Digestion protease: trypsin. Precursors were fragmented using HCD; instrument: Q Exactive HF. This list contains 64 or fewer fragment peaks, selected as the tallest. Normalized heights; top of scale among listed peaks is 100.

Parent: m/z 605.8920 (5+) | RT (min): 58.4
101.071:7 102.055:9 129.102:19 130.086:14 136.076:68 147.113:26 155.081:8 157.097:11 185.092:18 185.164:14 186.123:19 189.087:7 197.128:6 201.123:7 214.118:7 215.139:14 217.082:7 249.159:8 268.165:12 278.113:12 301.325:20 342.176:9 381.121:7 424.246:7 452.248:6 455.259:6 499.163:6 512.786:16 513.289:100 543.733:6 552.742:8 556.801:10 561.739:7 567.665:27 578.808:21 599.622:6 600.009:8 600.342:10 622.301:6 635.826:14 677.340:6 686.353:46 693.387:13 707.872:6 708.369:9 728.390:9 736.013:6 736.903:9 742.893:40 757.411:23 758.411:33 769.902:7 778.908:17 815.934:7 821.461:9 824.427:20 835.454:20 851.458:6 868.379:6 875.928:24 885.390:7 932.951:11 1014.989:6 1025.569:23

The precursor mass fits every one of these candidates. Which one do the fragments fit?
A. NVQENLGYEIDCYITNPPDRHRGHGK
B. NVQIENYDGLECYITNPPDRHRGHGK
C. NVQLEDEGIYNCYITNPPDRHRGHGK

C, namely NVQLEDEGIYNCYITNPPDRHRGHGK. Matching b and y ions: 10 for A, 11 for B and 14 for C.

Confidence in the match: 0.99
Peaks accounted for:
| m/z | ion |
|---|---|
| 101.071 | immonium Q |
| 102.055 | immonium E |
| 129.102 | y1-H2O |
| 130.086 | y1-NH3 |
| 136.076 | immonium Y |
| 147.113 | y1 |
| 186.123 | a2 |
| 214.118 | b2 |
| 342.176 | b3 |
| 381.121 | YNC internal |
| 424.246 | y7++ |
| 455.259 | b4 |
| 578.808 | y10++ |
| 622.301 | y16+++ |
| 635.826 | y11++ |
| 677.340 | y12-H2O++ |
| 686.353 | y12++ |
| 742.893 | y13++ |
| 824.427 | y14++ |
| 875.928 | y15++ |
| 885.390 | b8 |
| 932.951 | y16++ |